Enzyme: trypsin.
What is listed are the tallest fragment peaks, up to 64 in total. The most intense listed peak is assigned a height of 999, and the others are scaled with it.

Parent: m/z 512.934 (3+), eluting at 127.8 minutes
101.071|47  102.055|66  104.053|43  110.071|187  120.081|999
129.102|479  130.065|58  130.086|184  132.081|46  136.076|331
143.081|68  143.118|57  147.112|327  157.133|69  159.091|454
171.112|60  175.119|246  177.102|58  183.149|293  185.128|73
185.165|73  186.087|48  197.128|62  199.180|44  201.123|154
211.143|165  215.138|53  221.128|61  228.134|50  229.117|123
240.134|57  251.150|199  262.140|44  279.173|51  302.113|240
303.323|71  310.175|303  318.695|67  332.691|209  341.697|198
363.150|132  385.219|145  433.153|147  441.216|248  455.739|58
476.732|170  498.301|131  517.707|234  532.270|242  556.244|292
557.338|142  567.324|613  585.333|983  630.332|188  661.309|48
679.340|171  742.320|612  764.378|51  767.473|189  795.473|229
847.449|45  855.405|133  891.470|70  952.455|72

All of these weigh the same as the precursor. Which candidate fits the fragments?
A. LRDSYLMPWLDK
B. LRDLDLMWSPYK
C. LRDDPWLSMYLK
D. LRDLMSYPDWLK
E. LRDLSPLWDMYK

Best fit: E
b and y ions matched: 3 for A, 4 for B, 2 for C, 3 for D and 13 for E.

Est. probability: 99%
Peaks accounted for: 104.053 immonium M, 129.102 y1-H2O, 130.086 y1-NH3, 136.076 immonium Y, 147.112 y1, 159.091 immonium W, 183.149 int PL-CO, 201.123 int LS, 211.143 int PL, 229.117 int DL, 302.113 int WD, 310.175 y2, 332.691 b6-H2O++, 341.697 b6++, 363.150 y5-NH3++, 385.219 b3, 433.153 int WDM, 441.216 y3, 476.732 y7++, 498.301 b4, 556.244 y4, 557.338 a5, 567.324 b5-H2O, 585.333 b5, 742.320 y5, 767.473 a7, 795.473 b7, 855.405 y6, 952.455 y7